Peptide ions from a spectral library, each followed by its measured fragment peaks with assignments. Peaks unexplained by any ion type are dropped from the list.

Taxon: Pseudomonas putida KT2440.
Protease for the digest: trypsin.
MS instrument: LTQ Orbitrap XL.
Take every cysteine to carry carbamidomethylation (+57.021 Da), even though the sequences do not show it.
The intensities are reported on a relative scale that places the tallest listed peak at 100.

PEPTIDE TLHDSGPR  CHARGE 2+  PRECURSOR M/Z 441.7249
334.660; 100.0% <y6(2+)>
187.144; 38.4% <a2>
110.072; 31.1% <imm H>
531.253; 27.0% <y5>
668.312; 21.8% <y6>
416.226; 17.1% <y4>
86.097; 8.6% <imm L/I>
391.200; 7.9% <y7(2+)>
175.120; 5.5% <y1>
70.066; 5.4% <imm P>
253.093; 3.4% <HD internal>
325.654; 3.4% <y6-18(2+)>
329.195; 3.3% <y3>
352.200; 2.8% <b3>
Confidence in the match: confident

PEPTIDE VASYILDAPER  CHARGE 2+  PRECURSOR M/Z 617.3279
136.076; 100.0% <imm Y>
86.097; 74.3% <imm L/I>
700.359; 65.9% <y6>
171.113; 35.8% <b2>
587.278; 35.3% <y5>
472.252; 32.3% <y4>
175.119; 25.6% <y1>
813.446; 24.5% <y7>
143.118; 18.2% <a2>
1063.547; 14.9% <y9>
Confidence in the match: confident

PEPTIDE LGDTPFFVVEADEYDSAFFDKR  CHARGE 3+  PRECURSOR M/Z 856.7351
303.213; 100.0% <y2>
1092.010; 88.2% <y18(2+) iso1>
1091.511; 60.6% <y18(2+)>
286.139; 58.9% <b3>
392.197; 58.1% <PFF internal>
245.128; 41.7% <PF internal>
387.187; 39.4% <b4>
1592.678; 39.1% <y13>
969.951; 36.9% <y16(2+) iso1>
870.450; 32.3% <y7>
491.263; 31.6% <PFFV internal>
1463.649; 31.0% <y12>
985.466; 29.2% <y8>
1691.769; 28.5% <y14>
969.449; 27.9% <y16(2+)>
846.379; 27.7% <y14(2+)>
217.134; 26.3% <PF-28 internal>
1392.607; 25.8% <y11>
895.917; 25.8% <y15(2+)>
217.081; 15.7% <DT internal>
712.380; 15.2% <y5>
1148.540; 8.3% <y9>
274.103; 7.5% <GDT internal>
Confidence in the match: confident

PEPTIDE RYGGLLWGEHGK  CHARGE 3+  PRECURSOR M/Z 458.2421
159.092; 100.0% <imm W>
547.298; 82.0% <b5>
527.258; 50.4% <y5>
713.337; 48.2% <y6>
660.383; 47.4% <b6>
519.305; 33.6% <a5>
632.386; 29.3% <a6>
434.214; 24.7% <b4>
110.072; 21.3% <imm H>
136.075; 20.6% <imm Y>
348.659; 18.0% <y6-17(2+)>
129.103; 15.8% <y1-18>
341.194; 14.4% <y3>
324.129; 3.1% <GEH internal>
Confidence in the match: probable